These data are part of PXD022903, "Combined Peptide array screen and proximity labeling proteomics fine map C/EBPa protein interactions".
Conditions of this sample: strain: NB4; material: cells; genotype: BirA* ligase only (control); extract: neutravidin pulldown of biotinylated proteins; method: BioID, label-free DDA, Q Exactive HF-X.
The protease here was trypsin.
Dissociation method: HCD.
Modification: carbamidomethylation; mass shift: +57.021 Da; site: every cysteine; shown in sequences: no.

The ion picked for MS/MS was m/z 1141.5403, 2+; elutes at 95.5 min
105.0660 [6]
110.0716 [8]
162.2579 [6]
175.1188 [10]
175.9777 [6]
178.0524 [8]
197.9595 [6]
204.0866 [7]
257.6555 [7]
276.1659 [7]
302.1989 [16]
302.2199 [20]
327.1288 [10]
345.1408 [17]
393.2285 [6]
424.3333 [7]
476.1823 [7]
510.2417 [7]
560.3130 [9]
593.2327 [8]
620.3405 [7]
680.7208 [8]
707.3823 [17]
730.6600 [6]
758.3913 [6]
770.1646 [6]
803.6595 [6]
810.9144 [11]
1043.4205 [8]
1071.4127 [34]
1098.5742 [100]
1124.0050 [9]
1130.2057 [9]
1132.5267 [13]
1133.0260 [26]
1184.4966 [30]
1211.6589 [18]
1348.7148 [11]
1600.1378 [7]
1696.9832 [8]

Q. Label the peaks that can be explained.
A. 1098.5742 y9 | 1071.4127 b11 | 1184.4966 b12 | 1133.0260 precursor-NH3 2+ | 1211.6589 y10 | 707.3823 y6 | 345.1408 b4 | 1132.5267 precursor-H2O 2+ | 810.9144 y14 2+ | 1348.7148 y11 | 175.1188 y1 | 327.1288 b4-H2O | 560.3130 y5 | 110.0716 immonium H | 1043.4205 a11 | 276.1659 y2 | 476.1823 b5 | 758.3913 y13-H2O 2+

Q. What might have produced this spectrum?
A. (ac)-ASSGMADSANHLPFFFGNITR
Assignment confidence: firm
Alternative assignments: none